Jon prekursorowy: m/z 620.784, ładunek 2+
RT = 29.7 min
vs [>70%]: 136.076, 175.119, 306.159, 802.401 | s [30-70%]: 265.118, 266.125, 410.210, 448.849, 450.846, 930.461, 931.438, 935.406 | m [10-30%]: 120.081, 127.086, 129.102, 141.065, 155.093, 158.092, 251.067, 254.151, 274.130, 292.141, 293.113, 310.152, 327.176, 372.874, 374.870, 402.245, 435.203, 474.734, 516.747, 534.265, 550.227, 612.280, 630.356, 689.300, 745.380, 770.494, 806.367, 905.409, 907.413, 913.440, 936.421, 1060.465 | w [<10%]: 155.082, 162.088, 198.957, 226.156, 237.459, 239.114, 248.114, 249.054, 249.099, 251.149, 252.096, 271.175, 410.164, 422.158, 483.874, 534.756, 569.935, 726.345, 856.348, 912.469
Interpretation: YEEIRDEMR (99%)
Modified residues: none; Elemental formula: C51H81N15O19S; Calculated monoisotopic mass: 1239.5554 Da; Bonds covered: 6 of 8; Source protein: Elongation factor 1 alpha long form (PTSG_02256, F2U1N5)
Ion assignments: {"136.076": "Y immonium", "158.092": "y1-NH3", "175.119": "y1", "265.118": "a2", "293.113": "b2", "306.159": "y2", "410.210": "y6++", "422.158": "b3", "435.203": "y3", "474.734": "y7++", "550.227": "y4", "612.280": "prec-NH3++", "689.300": "y5-NH3", "806.367": "b6", "907.413": "a7", "931.438": "y7-NH3", "935.406": "b7", "1060.465": "y8-NH3"}

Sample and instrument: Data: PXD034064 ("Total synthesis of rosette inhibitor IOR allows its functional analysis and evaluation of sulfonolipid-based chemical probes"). Proteolysis was carried out with trypsin.